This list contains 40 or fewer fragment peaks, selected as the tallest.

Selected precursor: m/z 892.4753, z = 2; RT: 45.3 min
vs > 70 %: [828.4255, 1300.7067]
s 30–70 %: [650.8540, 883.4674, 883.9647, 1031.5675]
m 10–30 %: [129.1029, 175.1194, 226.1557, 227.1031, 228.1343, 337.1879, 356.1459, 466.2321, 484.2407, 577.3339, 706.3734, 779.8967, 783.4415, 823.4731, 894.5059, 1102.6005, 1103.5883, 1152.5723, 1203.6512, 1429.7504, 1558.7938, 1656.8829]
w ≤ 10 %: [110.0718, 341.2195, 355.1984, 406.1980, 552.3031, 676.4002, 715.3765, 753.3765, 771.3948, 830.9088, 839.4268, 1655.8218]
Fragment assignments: y1 +R at 175.1194; y5 at 577.3339; y6 +V at 676.4002; y7 +F at 823.4731; y8 +A at 894.5059; y9 +H at 1031.5675; y10 +A at 1102.6005; y11 +T at 1203.6512; y12 +P at 1300.7067; y12²⁺ at 650.8540; y13 +E at 1429.7504; y13²⁺ at 715.3765; y14 +E at 1558.7938; y14²⁺ at 779.8967; y15 +P at 1655.8218; y15²⁺ at 828.4255; b2 +KP at 226.1557; b3 +E at 355.1984; b4 +E at 484.2407; b7 +PTA at 753.3765; y13-H2O²⁺ at 706.3734; y14-NH3²⁺ at 771.3948; b3-H2O at 337.1879; b4-H2O at 466.2321; p-H2O²⁺ at 883.4674; p-NH3²⁺ at 883.9647; PE internal at 227.1031; PEE internal at 356.1459; immonium H at 110.0718
Best match: KPEEPTAHAFVSTLTR [99%]
Chemical formula: C79H126N22O25 | Calculated mass: 1782.9264 Da | Mass error: +5.4 ppm | Cleavages seen: 12 of 15 | Protein: Fatty acid synthase (FASN, P49327) | Taxon: Homo sapiens | Precursor neutral mass: 1782.936 Da

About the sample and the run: The origin of the sample is Homo sapiens. Conditions of this sample: material: liver tissue; method: LC-MS/MS, Q Exactive HF. The data were collected using HCD fragmentation.